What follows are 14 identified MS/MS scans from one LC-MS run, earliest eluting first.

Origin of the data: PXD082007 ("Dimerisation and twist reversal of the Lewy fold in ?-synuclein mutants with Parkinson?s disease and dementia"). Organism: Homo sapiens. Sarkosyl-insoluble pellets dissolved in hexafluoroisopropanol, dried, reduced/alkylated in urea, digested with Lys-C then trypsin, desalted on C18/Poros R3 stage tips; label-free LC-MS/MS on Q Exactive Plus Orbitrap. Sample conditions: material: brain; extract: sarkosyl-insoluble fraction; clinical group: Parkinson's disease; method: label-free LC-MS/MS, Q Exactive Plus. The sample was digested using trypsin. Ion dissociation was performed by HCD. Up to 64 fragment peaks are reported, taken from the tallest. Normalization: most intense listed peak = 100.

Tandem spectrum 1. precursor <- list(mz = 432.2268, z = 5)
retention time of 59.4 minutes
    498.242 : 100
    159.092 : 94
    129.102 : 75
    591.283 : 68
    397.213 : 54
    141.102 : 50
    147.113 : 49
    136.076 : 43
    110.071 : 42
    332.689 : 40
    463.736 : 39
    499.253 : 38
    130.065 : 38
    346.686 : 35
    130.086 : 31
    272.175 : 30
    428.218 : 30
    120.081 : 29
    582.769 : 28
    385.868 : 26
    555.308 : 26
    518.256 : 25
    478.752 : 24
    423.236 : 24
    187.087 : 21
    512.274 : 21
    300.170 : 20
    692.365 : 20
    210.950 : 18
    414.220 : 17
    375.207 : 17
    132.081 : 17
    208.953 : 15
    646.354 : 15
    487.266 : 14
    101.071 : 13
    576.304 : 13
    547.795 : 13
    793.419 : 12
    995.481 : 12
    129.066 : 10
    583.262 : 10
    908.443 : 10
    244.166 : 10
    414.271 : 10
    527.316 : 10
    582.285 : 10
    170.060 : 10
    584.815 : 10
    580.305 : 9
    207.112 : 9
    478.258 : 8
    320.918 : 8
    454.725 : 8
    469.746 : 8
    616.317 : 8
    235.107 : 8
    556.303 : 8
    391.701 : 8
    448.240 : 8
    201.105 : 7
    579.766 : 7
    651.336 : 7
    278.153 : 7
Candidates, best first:
1. GMRPLHYAAWQGRKEPMK picked at isotope +1 (0.99)
Annotation: 159.092 (W immonium); 129.102 (y1-H2O); 147.113 (y1); 136.076 (Y immonium); 110.071 (H immonium); 463.736 (b8²⁺); 499.253 (b9²⁺); 346.686 (b6²⁺); 130.086 (y1-NH3); 428.218 (b7²⁺); 555.308 (b5); 478.752 (y8-NH3²⁺); 423.236 (y7²⁺); 692.365 (b6); 375.207 (y3); 487.266 (y8²⁺); 101.071 (Q immonium); 580.305 (y9²⁺); 478.258 (y8-H2O²⁺); 651.336 (y11²⁺); 278.153 (y2)

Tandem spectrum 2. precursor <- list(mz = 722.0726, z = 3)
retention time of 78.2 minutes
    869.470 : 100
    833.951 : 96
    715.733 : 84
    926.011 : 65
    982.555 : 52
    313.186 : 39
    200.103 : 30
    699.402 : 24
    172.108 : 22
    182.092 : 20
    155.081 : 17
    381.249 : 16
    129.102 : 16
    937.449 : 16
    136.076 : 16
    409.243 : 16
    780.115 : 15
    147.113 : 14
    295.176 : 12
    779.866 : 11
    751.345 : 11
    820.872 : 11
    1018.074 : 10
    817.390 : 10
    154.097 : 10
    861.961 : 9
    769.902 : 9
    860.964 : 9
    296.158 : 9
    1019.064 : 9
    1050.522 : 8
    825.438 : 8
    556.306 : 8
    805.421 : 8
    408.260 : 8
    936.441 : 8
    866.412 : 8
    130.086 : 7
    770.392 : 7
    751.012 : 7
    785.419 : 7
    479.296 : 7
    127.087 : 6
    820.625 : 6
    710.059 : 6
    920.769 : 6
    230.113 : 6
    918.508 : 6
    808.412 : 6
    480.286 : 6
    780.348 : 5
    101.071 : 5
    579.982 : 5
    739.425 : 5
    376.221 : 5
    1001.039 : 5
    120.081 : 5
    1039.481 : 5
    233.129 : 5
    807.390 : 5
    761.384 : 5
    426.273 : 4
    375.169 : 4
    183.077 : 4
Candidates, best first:
1. QALIAPGDAERQQRLAQVAK picked at isotope +1 (0.90)
Annotation: 869.470 (y16²⁺); 833.951 (y15²⁺); 715.733 (prec-H2O³⁺); 926.011 (y17²⁺); 982.555 (y18²⁺); 313.186 (b3); 200.103 (b2); 699.402 (y12²⁺); 172.108 (a2); 182.092 (b2-H2O); 155.081 (PG internal); 129.102 (y1-H2O); 409.243 (b4-NH3); 147.113 (y1); 295.176 (b3-H2O); 1018.074 (y19²⁺); 860.964 (y16-NH3²⁺); 296.158 (b3-NH3); 825.438 (y15-NH3²⁺); 408.260 (b4-H2O); 130.086 (y1-NH3); 785.419 (y14²⁺); 479.296 (b5-H2O); 127.087 (PG-CO internal); 480.286 (b5-NH3); 101.071 (a1); 426.273 (b4); 183.077 (b2-NH3)

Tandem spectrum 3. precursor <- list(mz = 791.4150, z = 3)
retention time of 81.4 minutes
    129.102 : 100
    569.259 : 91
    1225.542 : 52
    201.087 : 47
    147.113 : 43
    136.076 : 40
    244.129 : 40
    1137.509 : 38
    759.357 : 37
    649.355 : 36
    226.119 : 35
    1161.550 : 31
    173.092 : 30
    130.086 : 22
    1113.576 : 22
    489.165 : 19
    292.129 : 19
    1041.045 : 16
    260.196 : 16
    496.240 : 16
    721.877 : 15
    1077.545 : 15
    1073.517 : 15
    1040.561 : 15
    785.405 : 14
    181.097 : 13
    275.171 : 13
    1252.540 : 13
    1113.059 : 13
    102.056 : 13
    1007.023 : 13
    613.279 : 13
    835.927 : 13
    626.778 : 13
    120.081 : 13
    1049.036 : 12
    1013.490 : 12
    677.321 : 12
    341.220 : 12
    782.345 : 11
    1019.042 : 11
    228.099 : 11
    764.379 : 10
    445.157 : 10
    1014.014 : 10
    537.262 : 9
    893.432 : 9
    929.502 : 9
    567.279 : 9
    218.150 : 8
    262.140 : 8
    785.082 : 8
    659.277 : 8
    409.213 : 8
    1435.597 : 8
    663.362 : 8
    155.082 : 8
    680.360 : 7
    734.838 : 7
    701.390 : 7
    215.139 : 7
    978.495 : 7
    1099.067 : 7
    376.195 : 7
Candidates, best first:
1. ASSLPGSLQRSRSDIDVNAAAGAK picked at isotope +1 (0.90)
Annotation: 129.102 (y1-H2O); 147.113 (y1); 130.086 (y1-NH3); 721.877 (b14²⁺); 1077.545 (b22²⁺); 785.405 (prec-NH3³⁺); 275.171 (y3); 1113.059 (b23²⁺); 1007.023 (y20²⁺); 835.927 (b16²⁺); 1049.036 (b21²⁺); 228.099 (b3-H2O); 929.502 (y10); 218.150 (y2); 785.082 (prec-H2O³⁺); 701.390 (y8)

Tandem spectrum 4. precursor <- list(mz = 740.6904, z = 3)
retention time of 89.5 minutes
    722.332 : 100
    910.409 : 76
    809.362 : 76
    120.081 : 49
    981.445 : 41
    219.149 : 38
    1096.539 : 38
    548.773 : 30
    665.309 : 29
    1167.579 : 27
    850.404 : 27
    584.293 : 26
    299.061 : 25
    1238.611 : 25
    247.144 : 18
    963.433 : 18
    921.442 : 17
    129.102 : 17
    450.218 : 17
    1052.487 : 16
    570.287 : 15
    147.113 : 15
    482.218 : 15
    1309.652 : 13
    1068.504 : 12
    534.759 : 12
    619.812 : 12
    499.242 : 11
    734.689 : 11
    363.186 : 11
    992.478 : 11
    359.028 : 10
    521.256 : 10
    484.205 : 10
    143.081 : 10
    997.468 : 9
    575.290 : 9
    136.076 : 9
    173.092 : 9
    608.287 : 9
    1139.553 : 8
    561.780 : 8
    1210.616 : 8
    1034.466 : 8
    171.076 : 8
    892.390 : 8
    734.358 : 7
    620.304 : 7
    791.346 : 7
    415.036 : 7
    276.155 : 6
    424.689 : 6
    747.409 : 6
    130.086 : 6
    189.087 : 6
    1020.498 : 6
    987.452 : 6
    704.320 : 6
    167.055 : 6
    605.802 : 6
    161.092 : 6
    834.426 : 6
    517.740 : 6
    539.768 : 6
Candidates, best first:
1. VFSVRGTSFDAAATSGGSASSEK picked at isotope +1 (0.99)
Annotation: 722.332 (y8); 910.409 (y10); 809.362 (y9); 120.081 (F immonium); 981.445 (y11); 219.149 (a2); 1096.539 (b10); 548.773 (b10²⁺); 665.309 (y7); 1167.579 (b11); 584.293 (b11²⁺); 1238.611 (b12); 247.144 (b2); 963.433 (y11-H2O); 129.102 (y1-H2O); 450.218 (y4); 1052.487 (y12); 147.113 (y1); 482.218 (y11-H2O²⁺); 1309.652 (b13); 619.812 (b12²⁺); 734.689 (prec-H2O³⁺ M+1); 363.186 (y3); 521.256 (y5); 143.081 (AA internal); 575.290 (b11-H2O²⁺); 173.092 (y3-H2O²⁺); 608.287 (y6); 1210.616 (a12); 1034.466 (y12-H2O); 171.076 (TS-H2O internal); 734.358 (prec-H2O³⁺); 791.346 (y9-H2O); 276.155 (y2); 747.409 (b7); 130.086 (y1-NH3); 189.087 (TS internal); 704.320 (y8-H2O); 161.092 (TS-CO internal); 517.740 (y12-H2O²⁺); 539.768 (b10-H2O²⁺)

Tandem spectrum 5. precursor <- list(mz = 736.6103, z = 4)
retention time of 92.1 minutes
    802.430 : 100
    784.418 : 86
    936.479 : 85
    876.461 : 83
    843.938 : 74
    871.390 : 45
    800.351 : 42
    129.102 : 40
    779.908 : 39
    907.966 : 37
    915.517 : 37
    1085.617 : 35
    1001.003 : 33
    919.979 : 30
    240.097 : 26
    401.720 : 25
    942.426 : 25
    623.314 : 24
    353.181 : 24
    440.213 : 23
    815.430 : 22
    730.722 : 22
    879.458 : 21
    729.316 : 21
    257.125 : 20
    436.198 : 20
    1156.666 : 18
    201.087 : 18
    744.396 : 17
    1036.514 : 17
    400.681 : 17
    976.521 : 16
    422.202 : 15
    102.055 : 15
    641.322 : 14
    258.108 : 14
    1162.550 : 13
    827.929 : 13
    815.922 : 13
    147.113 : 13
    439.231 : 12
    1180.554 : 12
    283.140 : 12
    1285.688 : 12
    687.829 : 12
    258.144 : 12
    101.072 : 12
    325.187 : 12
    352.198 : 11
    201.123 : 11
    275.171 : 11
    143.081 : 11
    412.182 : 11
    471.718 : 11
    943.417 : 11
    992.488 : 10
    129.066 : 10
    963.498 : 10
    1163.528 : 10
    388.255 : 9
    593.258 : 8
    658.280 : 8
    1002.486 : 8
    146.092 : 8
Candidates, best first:
1. KEGGGGGDAAAAEGGAGAAASRALQQC[+57.0215]GQLQK picked at isotope +1 (0.99)
Annotation: 936.479 (y19²⁺); 843.938 (y16²⁺); 871.390 (b11); 800.351 (b10); 129.102 (y1-H2O); 779.908 (y14²⁺); 907.966 (y18²⁺); 1001.003 (y20²⁺); 942.426 (b12); 815.430 (y15²⁺); 879.458 (y17²⁺); 729.316 (b9); 257.125 (QQ internal); 436.198 (b11²⁺); 201.087 (AE internal); 744.396 (y13²⁺); 1036.514 (y21²⁺); 400.681 (b10²⁺); 102.055 (E immonium); 258.108 (DAA internal); 147.113 (y1); 258.144 (b2); 101.072 (Q immonium); 275.171 (y2); 143.081 (AA internal); 412.182 (b5-NH3); 471.718 (b12²⁺); 992.488 (y20-NH3²⁺); 129.066 (GA internal); 388.255 (y3); 593.258 (b15²⁺); 658.280 (b8)

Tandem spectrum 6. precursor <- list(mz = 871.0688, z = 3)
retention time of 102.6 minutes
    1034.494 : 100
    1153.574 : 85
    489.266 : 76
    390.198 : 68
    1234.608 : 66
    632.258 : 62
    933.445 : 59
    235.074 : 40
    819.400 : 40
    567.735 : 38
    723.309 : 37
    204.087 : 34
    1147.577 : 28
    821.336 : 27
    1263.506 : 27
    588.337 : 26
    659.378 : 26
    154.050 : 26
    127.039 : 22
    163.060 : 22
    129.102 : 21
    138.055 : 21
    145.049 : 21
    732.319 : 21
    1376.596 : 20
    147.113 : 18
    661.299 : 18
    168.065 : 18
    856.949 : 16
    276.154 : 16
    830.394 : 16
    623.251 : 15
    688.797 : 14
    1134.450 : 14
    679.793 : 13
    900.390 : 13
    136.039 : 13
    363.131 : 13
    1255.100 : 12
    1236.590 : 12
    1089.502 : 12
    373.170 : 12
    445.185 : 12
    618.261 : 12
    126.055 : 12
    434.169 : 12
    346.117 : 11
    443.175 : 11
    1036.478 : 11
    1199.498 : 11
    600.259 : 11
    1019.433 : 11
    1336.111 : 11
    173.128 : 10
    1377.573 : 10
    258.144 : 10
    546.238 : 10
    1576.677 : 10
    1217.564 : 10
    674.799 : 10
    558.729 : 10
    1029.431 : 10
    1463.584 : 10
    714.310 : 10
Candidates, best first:
1. SM[+15.9949]QAARC[+57.0215]PTDELSLTNC[+57.0215]AVVNEK picked at isotope +1 (0.99)
Annotation: 1034.494 (y9); 489.266 (y4); 390.198 (y3); 1234.608 (y11); 632.258 (b11²⁺); 933.445 (y8); 235.074 (b2); 819.400 (y7); 567.735 (b10²⁺); 723.309 (b13-H2O²⁺); 1147.577 (y10); 821.336 (b7); 1263.506 (b11); 588.337 (y5); 659.378 (y6); 129.102 (y1-H2O); 732.319 (b13²⁺); 1376.596 (b12); 147.113 (y1); 661.299 (b6); 276.154 (y2); 623.251 (b11-H2O²⁺); 688.797 (b12²⁺); 1134.450 (b10); 679.793 (b12-H2O²⁺); 900.390 (b8-H2O); 363.131 (b3); 373.170 (y3-NH3); 445.185 (NC[+57.0215]AV internal); 434.169 (b4); 346.117 (NC[+57.0215]A internal); 443.175 (PTDE internal); 1019.433 (b9); 258.144 (y2-H2O); 558.729 (b10-H2O²⁺)

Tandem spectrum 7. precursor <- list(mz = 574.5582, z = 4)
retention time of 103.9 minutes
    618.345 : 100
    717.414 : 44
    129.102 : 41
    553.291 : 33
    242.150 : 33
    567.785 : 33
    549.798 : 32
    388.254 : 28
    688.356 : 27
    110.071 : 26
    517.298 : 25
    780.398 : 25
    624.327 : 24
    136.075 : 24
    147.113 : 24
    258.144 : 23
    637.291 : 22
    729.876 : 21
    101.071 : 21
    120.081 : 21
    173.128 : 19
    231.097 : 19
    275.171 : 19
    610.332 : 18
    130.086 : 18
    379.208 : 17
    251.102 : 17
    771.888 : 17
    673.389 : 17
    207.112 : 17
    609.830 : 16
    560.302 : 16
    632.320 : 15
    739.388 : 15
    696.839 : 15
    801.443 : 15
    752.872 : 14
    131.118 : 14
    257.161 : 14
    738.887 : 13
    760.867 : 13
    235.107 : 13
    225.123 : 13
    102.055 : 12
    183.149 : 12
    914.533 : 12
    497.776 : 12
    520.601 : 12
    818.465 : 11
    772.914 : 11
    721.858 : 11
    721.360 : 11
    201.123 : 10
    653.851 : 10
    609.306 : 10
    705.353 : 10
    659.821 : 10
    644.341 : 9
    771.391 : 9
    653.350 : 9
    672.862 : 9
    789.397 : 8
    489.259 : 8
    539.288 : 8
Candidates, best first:
1. IQHEELNNRIQTTVTELQK picked at isotope +1 (0.99)
Annotation: 618.345 (y5); 717.414 (y6); 129.102 (y1-H2O); 242.150 (b2); 567.785 (b9²⁺); 388.254 (y3); 688.356 (b11²⁺); 110.071 (H immonium); 517.298 (y4); 780.398 (b13-H2O²⁺); 624.327 (b10²⁺); 147.113 (y1); 258.144 (y2-NH3); 637.291 (b5); 729.876 (b12-H2O²⁺); 101.071 (Q immonium); 173.128 (TV-CO internal); 231.097 (TE internal); 275.171 (y2); 130.086 (y1-NH3); 379.208 (b3); 739.388 (b12²⁺ M+1); 257.161 (y2-H2O); 738.887 (b12²⁺); 225.123 (b2-NH3); 102.055 (E immonium); 818.465 (y7); 772.914 (y13²⁺); 201.123 (TV internal); 789.397 (b13²⁺)

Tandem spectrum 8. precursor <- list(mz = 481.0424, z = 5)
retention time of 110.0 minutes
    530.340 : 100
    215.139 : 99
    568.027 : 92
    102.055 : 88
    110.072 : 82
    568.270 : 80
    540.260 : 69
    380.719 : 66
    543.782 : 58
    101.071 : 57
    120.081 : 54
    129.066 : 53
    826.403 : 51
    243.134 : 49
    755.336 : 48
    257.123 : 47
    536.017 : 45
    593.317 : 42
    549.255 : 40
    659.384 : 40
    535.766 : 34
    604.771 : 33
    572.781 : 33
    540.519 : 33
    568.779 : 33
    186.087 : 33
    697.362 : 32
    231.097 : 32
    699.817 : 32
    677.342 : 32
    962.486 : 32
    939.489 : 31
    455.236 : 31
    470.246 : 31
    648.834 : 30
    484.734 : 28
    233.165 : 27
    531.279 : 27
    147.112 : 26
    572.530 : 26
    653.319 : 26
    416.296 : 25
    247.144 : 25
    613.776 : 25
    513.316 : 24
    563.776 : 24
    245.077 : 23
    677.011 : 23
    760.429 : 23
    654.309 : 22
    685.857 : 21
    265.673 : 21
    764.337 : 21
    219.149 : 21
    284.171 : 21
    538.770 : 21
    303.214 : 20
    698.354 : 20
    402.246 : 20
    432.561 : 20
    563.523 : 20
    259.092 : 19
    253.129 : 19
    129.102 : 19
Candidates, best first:
1. LEELSRVMHDEVSDTENIRK picked at isotope +1 (0.99)
Annotation: 530.340 (y4); 215.139 (a2); 102.055 (E immonium); 110.072 (H immonium); 380.719 (y6²⁺); 243.134 (b2); 659.384 (y5); 677.342 (y17³⁺ M+1); 962.486 (y8); 531.279 (y9²⁺); 147.112 (y1); 653.319 (y11²⁺); 416.296 (y3); 513.316 (y4-NH3); 677.011 (y17³⁺); 760.429 (y6); 265.673 (y4²⁺); 303.214 (y2); 129.102 (y1-H2O)

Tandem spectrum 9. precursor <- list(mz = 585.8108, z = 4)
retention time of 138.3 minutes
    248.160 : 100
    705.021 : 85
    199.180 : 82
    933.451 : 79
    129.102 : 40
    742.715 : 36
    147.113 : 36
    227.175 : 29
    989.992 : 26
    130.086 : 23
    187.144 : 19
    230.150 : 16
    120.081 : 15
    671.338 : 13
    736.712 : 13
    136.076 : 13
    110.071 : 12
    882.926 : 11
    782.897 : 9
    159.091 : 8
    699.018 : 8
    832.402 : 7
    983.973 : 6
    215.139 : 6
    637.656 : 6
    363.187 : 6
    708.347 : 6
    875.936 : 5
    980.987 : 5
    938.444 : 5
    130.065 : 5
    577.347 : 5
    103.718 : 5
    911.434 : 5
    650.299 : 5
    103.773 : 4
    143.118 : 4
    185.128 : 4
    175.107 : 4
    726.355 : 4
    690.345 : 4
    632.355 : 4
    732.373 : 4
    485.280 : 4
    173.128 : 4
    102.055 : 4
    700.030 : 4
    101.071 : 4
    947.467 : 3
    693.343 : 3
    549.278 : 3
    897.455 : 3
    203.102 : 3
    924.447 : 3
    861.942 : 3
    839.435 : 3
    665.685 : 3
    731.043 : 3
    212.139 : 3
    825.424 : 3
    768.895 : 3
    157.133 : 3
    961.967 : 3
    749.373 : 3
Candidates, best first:
1. ILTTGFSRMSERQVALWDTK picked at isotope +1 (0.99)
Annotation: 248.160 (y2); 705.021 (y18³⁺); 199.180 (a2); 129.102 (y1-H2O); 742.715 (y19³⁺); 147.113 (y1); 227.175 (b2); 130.086 (y1-NH3); 187.144 (LT-CO internal); 230.150 (y2-H2O); 120.081 (F immonium); 671.338 (y17³⁺); 159.091 (W immonium); 215.139 (LT internal); 637.656 (y16³⁺); 363.187 (y3); 185.128 (AL internal); 175.107 (TT-CO internal); 732.373 (y12²⁺); 102.055 (E immonium); 101.071 (Q immonium); 947.467 (y16-NH3²⁺); 203.102 (TT internal); 839.435 (b15²⁺); 157.133 (AL-CO internal)

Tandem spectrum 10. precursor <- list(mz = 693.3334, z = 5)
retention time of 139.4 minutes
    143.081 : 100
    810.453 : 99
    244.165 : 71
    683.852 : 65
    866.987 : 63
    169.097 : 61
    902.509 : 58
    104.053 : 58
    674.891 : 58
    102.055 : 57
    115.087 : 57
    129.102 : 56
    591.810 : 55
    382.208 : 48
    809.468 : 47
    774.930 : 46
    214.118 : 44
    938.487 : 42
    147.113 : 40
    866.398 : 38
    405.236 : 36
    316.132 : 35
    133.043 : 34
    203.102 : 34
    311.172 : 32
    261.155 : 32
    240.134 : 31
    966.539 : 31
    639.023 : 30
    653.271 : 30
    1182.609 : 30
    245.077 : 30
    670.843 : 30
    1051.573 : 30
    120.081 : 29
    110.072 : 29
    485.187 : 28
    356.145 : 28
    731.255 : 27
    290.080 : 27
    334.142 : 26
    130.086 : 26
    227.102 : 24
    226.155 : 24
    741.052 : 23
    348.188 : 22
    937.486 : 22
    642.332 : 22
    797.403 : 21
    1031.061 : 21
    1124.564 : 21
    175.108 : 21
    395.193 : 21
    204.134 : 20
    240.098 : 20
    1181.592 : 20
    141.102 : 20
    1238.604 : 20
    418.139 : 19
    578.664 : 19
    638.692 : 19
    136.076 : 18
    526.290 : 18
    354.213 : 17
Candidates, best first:
1. AAAPAPEEEMDEC[+57.0215]EQALAAEPKAKDPFAHLPK picked at isotope +1 (0.99)
Annotation: 143.081 (b2); 810.453 (y15²⁺); 244.165 (y2); 866.987 (y16²⁺); 169.097 (AP internal); 902.509 (y17²⁺); 104.053 (M immonium); 674.891 (y12²⁺); 102.055 (E immonium); 115.087 (a2); 129.102 (y1-H2O); 382.208 (b5); 809.468 (y7); 774.930 (y14²⁺); 214.118 (b3); 147.113 (y1); 405.236 (y7²⁺); 133.043 (C(cam) immonium); 311.172 (b4); 240.134 (AAP internal); 966.539 (y18²⁺); 245.077 (DE internal); 120.081 (F immonium); 110.072 (H immonium); 485.187 (PEEE internal); 356.145 (PEE internal); 731.255 (PEEEMD internal); 290.080 (EC[+57.0215] internal); 130.086 (y1-NH3); 227.102 (PE internal); 226.155 (y2-H2O); 741.052 (y20³⁺); 1031.061 (y19²⁺); 395.193 (PAPE internal); 141.102 (AP-CO internal); 418.139 (C[+57.0215]EQ internal); 354.213 (a5)

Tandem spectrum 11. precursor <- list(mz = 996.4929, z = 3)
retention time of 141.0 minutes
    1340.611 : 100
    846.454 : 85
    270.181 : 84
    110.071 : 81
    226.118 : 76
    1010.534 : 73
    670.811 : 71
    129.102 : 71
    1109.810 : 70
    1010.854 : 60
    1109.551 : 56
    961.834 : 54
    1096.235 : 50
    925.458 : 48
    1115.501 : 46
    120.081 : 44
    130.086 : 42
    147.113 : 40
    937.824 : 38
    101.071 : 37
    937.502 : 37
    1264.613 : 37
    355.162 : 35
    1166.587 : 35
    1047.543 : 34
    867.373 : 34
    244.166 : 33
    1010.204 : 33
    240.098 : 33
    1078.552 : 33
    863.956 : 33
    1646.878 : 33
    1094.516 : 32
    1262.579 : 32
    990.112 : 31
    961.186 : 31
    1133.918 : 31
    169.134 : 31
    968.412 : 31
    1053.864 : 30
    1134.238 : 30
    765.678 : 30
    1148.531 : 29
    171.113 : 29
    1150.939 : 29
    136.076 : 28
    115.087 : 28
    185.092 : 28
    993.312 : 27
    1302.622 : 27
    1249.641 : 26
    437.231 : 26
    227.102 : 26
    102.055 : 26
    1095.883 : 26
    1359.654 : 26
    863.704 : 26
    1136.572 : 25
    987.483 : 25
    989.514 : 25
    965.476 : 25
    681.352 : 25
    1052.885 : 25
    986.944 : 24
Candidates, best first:
1. GLVLGIYSKEKEDDVPQFTSAGENFDK picked at isotope +1 (0.90)
Annotation: 1340.611 (y12); 270.181 (b3); 670.811 (y12²⁺); 129.102 (y1-H2O); 1115.501 (y10); 120.081 (F immonium); 130.086 (y1-NH3); 147.113 (y1); 101.071 (Q immonium); 355.162 (y6²⁺); 863.956 (b16-NH3²⁺); 1646.878 (b15); 171.113 (b2); 136.076 (Y immonium); 1302.622 (y23²⁺); 102.055 (E immonium)

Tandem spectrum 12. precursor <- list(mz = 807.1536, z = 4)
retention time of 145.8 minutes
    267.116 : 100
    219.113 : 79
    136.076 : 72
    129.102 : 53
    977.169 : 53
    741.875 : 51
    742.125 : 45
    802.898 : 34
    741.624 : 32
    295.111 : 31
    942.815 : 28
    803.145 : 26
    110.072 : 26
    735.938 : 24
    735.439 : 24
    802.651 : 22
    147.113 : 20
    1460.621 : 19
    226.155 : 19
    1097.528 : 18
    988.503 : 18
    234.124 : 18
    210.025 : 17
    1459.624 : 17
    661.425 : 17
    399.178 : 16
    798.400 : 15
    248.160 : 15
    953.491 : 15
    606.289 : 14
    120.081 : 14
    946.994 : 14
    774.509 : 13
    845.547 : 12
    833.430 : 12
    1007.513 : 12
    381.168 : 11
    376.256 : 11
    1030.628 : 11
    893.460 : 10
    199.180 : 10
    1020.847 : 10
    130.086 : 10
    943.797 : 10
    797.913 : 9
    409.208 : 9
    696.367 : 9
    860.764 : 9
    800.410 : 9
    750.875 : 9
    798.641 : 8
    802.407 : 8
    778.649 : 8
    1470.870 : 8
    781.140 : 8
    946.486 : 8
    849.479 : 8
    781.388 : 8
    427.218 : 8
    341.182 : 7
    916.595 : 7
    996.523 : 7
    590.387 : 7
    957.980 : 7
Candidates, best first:
1. NFHFVHRSADVESVVSGTLRSAFEYGGQK picked at isotope +1 (0.90)
Annotation: 136.076 (Y immonium); 129.102 (y1-H2O); 741.875 (y14-H2O²⁺); 802.898 (prec-NH3⁴⁺ M+1); 741.624 (y27⁴⁺); 942.815 (y26³⁺); 803.145 (prec-NH3⁴⁺ M+2); 110.072 (H immonium); 802.651 (prec-NH3⁴⁺); 147.113 (y1); 988.503 (y27³⁺); 234.124 (a2); 399.178 (b3); 606.289 (b10²⁺); 120.081 (F immonium); 1007.513 (y19²⁺); 381.168 (b3-H2O); 893.460 (y17²⁺); 130.086 (y1-NH3); 860.764 (y24³⁺); 800.410 (y15²⁺); 750.875 (y14²⁺); 802.407 (prec-H2O⁴⁺); 957.980 (y18²⁺)

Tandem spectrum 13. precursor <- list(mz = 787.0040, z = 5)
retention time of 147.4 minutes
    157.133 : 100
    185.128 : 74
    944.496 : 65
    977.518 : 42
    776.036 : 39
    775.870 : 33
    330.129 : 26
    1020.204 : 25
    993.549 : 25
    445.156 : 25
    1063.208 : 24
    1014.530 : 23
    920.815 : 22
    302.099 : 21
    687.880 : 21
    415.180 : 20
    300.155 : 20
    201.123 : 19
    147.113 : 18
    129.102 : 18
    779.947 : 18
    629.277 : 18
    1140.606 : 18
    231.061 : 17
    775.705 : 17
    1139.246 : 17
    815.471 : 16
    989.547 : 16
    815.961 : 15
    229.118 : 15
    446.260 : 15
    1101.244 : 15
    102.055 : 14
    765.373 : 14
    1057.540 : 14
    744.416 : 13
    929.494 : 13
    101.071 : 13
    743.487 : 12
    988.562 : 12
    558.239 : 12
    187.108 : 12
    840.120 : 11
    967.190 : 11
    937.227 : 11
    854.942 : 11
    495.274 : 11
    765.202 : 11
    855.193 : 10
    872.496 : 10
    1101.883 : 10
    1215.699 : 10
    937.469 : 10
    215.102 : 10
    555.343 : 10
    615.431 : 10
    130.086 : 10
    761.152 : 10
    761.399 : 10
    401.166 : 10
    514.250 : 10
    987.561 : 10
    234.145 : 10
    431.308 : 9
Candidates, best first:
1. LADDVDLEQVANETHGHVGADLAALC[+57.0215]SEAALQAIRKK picked at isotope +2 (0.95)
Annotation: 157.133 (a2); 185.128 (b2); 944.496 (y27³⁺); 977.518 (y28³⁺); 330.129 (DDV internal); 1020.204 (y29³⁺); 993.549 (y19²⁺); 445.156 (DDVD internal); 1063.208 (y30³⁺); 920.815 (y26³⁺); 302.099 (ADD internal); 687.880 (y12²⁺); 415.180 (b4); 300.155 (b3); 201.123 (DL-CO internal); 147.113 (y1); 129.102 (y1-H2O); 779.947 (y14²⁺); 629.277 (b6); 231.061 (DD internal); 1139.246 (y32³⁺); 815.471 (y15²⁺); 229.118 (DL internal); 102.055 (E immonium); 744.416 (y13²⁺); 101.071 (Q immonium); 743.487 (y6); 187.108 (DV-CO internal); 215.102 (DV internal); 555.343 (y10-H2O²⁺); 615.431 (y5); 130.086 (y1-NH3); 401.166 (ADDV internal); 514.250 (b5); 431.308 (y3)

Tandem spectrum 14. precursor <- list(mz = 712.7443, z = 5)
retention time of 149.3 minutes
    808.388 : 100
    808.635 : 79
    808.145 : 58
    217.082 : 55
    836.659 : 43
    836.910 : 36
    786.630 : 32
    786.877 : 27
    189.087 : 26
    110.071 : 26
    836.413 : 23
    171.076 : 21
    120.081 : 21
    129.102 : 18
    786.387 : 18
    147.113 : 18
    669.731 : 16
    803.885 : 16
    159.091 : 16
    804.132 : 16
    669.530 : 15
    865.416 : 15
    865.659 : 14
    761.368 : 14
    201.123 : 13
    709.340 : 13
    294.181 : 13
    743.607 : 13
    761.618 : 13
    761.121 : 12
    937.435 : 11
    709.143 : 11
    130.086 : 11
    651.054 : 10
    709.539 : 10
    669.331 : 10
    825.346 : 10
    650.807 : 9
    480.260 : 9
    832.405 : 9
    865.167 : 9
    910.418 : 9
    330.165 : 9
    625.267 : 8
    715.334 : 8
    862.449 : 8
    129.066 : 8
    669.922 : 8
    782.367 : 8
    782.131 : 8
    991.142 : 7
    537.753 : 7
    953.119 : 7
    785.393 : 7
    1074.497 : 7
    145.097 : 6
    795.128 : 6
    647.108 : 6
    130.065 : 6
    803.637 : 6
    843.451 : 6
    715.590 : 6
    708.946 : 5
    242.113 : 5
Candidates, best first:
1. TDISTALKEIRSQLESHSDQNMHQAEEWFK picked at isotope +1 (0.90)
Annotation: 217.082 (b2); 189.087 (a2); 110.071 (H immonium); 120.081 (F immonium); 129.102 (y1-H2O); 147.113 (y1); 669.731 (y28⁵⁺ M+2); 159.091 (W immonium); 669.530 (y28⁵⁺ M+1); 709.340 (prec-NH3⁵⁺ M+1); 294.181 (y2); 937.435 (y7); 709.143 (prec-NH3⁵⁺); 130.086 (y1-NH3); 709.539 (prec-NH3⁵⁺ M+2); 669.331 (y28⁵⁺); 825.346 (y13²⁺); 480.260 (y3); 910.418 (y22³⁺); 330.165 (b3); 625.267 (y15³⁺); 537.753 (y8²⁺); 953.119 (y23³⁺); 785.393 (b21³⁺); 1074.497 (y8); 843.451 (b15²⁺); 708.946 (prec-H2O⁵⁺)